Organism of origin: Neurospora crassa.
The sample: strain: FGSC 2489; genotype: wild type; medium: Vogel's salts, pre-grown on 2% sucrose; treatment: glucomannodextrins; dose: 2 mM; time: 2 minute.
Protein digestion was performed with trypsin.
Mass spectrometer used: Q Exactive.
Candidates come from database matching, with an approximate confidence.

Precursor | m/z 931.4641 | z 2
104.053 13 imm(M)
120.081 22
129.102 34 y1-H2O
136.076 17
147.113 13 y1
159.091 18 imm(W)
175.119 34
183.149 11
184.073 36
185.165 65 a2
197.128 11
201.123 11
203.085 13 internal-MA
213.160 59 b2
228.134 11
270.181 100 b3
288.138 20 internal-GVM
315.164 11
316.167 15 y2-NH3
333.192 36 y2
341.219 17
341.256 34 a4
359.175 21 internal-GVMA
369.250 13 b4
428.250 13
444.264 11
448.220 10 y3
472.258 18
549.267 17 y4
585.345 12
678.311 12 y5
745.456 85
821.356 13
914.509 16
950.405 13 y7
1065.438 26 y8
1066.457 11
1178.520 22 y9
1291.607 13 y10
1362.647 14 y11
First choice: VLGVMALLDEE[Methyl]ETDWK (prob. 0.70) / VLGVMALLDE[Methyl]EETDWK (prob. 0.15) / anything else (prob. 0.15)
Localization is not certain.
Neutral mass: 1860.914 Da